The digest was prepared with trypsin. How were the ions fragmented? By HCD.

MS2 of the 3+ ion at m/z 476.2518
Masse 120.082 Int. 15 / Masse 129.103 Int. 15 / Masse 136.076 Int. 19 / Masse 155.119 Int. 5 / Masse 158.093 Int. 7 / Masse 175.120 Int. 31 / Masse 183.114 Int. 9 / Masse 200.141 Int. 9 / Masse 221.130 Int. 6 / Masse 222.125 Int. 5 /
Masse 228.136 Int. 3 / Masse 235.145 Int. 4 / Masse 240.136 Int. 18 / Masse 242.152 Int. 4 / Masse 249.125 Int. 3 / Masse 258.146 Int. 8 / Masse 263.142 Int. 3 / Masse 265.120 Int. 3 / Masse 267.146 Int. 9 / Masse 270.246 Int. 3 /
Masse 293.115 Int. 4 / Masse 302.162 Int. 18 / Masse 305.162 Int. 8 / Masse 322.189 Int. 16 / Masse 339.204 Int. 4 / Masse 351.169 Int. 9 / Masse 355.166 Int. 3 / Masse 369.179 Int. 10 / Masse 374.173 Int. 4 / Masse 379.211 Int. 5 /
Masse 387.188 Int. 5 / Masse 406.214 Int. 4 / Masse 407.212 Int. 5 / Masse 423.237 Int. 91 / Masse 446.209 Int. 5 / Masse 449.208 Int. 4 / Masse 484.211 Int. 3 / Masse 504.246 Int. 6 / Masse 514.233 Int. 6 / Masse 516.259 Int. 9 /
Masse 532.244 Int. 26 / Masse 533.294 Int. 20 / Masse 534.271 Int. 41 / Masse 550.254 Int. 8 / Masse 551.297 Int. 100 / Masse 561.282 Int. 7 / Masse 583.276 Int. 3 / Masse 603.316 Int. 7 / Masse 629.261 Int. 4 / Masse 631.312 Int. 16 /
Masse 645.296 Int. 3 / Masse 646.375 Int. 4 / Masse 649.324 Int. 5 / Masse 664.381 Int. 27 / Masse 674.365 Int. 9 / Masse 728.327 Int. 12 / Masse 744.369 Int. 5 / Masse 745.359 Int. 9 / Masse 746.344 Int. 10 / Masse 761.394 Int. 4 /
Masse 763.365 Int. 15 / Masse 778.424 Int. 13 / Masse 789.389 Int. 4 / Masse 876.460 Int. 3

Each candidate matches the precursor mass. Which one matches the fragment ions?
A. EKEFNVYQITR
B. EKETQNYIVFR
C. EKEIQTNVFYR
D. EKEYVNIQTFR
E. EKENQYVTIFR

The answer is D.

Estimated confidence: 99%
Matched peaks: 175.120 y(1); 322.189 y(2); 423.237 y(3); 551.297 y(4); 664.381 y(5); 778.424 y(6); 258.146 b(2); 387.188 b(3); 550.254 b(4); 649.324 b(5); 763.365 b(6); 158.093 y(1)-NH3; 305.162 y(2)-NH3; 406.214 y(3)-NH3; 534.271 y(4)-NH3; 267.146 y(4)-H2O²⁺; 646.375 y(5)-H2O; 761.394 y(6)-NH3; 240.136 b(2)-H2O; 369.179 b(3)-H2O; 532.244 b(4)-H2O; 631.312 b(5)-H2O; 745.359 b(6)-H2O; 746.344 b(6)-NH3; 200.141 NI-CO internal; 221.130 TF-CO internal; 228.136 NI internal; 235.145 YV-CO internal; 242.152 IQ internal; 249.125 TF internal; 263.142 YV internal; 265.120 EY-CO internal; 293.115 EY internal; 120.082 imm F; 136.076 imm Y